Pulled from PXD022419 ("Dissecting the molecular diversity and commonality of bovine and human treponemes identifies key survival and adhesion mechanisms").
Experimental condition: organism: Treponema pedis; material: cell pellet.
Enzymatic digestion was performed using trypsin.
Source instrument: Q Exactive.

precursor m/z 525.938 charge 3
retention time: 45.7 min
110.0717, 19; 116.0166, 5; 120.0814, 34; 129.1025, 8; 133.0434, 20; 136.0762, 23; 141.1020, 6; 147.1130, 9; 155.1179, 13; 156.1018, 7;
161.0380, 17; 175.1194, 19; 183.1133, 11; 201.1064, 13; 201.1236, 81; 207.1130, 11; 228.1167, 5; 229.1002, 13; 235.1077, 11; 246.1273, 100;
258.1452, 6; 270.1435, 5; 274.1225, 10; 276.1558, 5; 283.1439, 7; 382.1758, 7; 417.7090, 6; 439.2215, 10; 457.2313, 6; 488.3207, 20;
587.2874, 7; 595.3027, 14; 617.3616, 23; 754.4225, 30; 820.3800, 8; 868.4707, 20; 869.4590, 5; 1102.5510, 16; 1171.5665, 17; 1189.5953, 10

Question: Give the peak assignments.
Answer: {"y1": 175.12, "y4": 488.32, "y5": 617.36, "y6": 754.42, "y7": 868.47, "y10": 1189.60, "y10++": 595.30, "b2": 274.12, "a1": 133.04, "a2": 246.13, "int IS-H2O": 183.11, "int IS": 201.12, "int SF-CO": 207.11, "int SF": 235.11, "immonium H": 110.07, "immonium F": 120.08}

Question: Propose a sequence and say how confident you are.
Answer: C[+57.0215]IISSFNHESILR (almost certain)

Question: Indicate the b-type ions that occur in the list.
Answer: b2.

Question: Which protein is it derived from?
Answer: Glycerophosphoryl diester phosphodiesterase (TPE_0586, S5ZKK9, Treponema pedis), residues 147 to 159.

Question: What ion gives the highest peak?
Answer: The annotation at m/z 246.1273 is a2, which stands for the first 2 residues (CI), charge 1+, minus CO.